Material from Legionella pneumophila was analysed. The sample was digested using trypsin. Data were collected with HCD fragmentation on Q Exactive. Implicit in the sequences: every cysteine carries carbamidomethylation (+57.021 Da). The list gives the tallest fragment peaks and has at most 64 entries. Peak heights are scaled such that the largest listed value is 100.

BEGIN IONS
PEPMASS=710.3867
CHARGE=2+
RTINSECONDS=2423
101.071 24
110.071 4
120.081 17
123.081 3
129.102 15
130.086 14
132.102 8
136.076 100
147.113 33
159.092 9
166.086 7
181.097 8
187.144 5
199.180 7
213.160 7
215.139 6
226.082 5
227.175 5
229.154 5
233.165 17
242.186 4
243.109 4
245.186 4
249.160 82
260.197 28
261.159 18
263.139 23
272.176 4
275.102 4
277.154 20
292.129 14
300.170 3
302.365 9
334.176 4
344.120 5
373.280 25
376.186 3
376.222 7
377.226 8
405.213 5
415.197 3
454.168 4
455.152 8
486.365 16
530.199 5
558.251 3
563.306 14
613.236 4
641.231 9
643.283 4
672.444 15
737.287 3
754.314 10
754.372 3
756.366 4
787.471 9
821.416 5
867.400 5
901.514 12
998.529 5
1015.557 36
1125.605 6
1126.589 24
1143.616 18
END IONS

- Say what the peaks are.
  immonium Q: 101.071
y1-H2O: 129.102
y1-NH3: 130.086
immonium Y: 136.076
y1: 147.113
immonium W: 159.092
int. LL-CO: 199.180
int. LL: 227.175
y2-H2O: 242.186
int. QN: 243.109
a2: 249.160
y2: 260.197
int. WL-CO: 272.176
b2: 277.154
int. YQ: 292.129
int. WL: 300.170
int. NND: 344.120
y3: 373.280
b3: 405.213
int. DWL: 415.197
y4: 486.365
int. NNDW: 530.199
y9-H2O^2+: 563.306
y5: 672.444
y6: 787.471
y7: 901.514
y8-NH3: 998.529
y8: 1015.557
y9-H2O: 1125.605
y9-NH3: 1126.589
y9: 1143.616

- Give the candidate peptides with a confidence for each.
  LYQNNDWLLLK (99%)